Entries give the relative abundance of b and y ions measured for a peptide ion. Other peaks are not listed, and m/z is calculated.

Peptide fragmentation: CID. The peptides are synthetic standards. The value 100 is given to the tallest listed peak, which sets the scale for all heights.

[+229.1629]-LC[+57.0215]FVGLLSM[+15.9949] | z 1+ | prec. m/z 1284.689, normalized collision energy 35
1) 503.2849	7 b2+
2) 650.3533	17 b3+
3) 749.4218	37 b4+
4) 806.4432	28 b5+
5) 919.5273	71 b6+
6) 942.4423	2 y8+
7) 1032.6113	100 b7+
8) 1119.6433	53 b8+

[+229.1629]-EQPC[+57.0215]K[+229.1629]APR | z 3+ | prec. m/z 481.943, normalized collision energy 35
1) 175.1190	30 y1+
2) 272.1717	18 y2+
3) 343.2088	11 y3+
4) 350.7370	8 y4++
5) 359.2128	39 b1+
6) 430.7523	15 y5++
7) 487.2714	24 b2+
8) 543.3080	50 y7++
9) 551.3100	78 b5++
10) 584.3242	5 b3+
11) 586.8286	81 b6++
12) 635.3549	100 b7++
13) 700.4667	3 y4+
14) 744.3548	7 b4+
15) 957.5501	3 y6+

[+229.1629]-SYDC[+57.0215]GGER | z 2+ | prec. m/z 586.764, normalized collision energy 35
1) 175.1190	15 y1+
2) 289.6212	2 y5++
3) 304.1616	2 y2+
4) 317.2022	5 b1+
5) 361.1830	4 y3+
6) 418.2045	8 y4+
7) 480.2656	10 b2+
8) 595.2925	100 b3+
9) 693.2621	4 y6+
10) 755.3232	12 b4+
11) 812.3446	8 b5+
12) 856.3254	6 y7+
13) 869.3661	13 b6+
14) 998.4087	31 b7+

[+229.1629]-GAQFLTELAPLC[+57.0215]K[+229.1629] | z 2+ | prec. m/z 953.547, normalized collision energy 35
1) 287.1917	1 b1+
2) 358.2288	3 b2+
3) 376.2757	6 y1+
4) 486.2874	12 b3+
5) 536.3064	11 y2+
6) 633.3558	18 b4+
7) 649.3904	2 y3+
8) 746.4432	100 y4+
9) 817.4803	32 y5+
10) 847.4875	13 b6+
11) 930.5644	18 y6+
12) 976.5301	25 b7+
13) 1059.6069	10 y7+
14) 1089.6141	35 b8+
15) 1160.6547	71 y8+
16) 1273.7388	10 y9+
17) 1370.7881	4 b11+
18) 1420.8071	6 y10+
19) 1530.8187	2 b12+
20) 1548.8657	3 y11+
21) 1619.9028	1 y12+